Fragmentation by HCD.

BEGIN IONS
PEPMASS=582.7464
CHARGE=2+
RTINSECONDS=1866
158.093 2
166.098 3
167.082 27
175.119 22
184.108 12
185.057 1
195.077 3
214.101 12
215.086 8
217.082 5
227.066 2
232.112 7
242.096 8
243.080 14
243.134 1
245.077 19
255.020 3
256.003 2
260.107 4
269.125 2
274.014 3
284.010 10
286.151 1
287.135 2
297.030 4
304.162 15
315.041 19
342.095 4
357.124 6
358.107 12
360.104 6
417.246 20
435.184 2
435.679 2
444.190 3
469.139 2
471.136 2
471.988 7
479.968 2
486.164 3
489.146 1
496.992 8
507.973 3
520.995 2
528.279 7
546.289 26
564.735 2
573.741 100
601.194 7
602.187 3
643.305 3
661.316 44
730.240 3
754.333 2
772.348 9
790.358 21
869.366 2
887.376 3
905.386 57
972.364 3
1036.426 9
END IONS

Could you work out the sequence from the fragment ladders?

Since the precursor at m/z 582.7464 has charge 2+, its neutral mass is 1163.478 Da.

From a start of water plus a proton (19.018), the y ions read from the C-terminal end:
y1 175.119: +156.101 = R
y2 304.162: +129.043 = E
y3 417.246: +113.084 = L/I
y4 546.289: +129.043 = E
y5 661.316: +115.027 = D
y6 790.358: +129.042 = E
y7 905.386: +115.028 = D
y8 1036.426: +131.040 = M
Subtracting the last y ion from MH+: 128.06 = Q

The matched sequence, QMDEDELER, has a theoretical mass of 1163.476 Da. Caveat: nothing in these steps tells L from I.

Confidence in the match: 99%
What each peak is: 158.093 -> y1-17 | 175.119 -> y1 | 217.082 -> internal-DE-28 | 227.066 -> internal-DE-18 | 232.112 -> a2 | 242.096 -> b2-18 | 243.080 -> b2-17 | 243.134 -> internal-EL | 245.077 -> internal-DE | 260.107 -> b2 | 286.151 -> y2-18 | 287.135 -> y2-17 | 304.162 -> y2 | 342.095 -> internal-DED-18 | 357.124 -> b3-18 | 358.107 -> b3-17 | 360.104 -> internal-DED | 417.246 -> y3 | 444.190 -> y7-18(2+) | 486.164 -> b4-18 | 489.146 -> internal-DEDE | 528.279 -> y4-18 | 546.289 -> y4 | 573.741 -> parent-18(2+) | 601.194 -> b5-18 | 643.305 -> y5-18 | 661.316 -> y5 | 730.240 -> b6-18 | 772.348 -> y6-18 | 790.358 -> y6 | 887.376 -> y7-18 | 905.386 -> y7 | 972.364 -> b8-18 | 1036.426 -> y8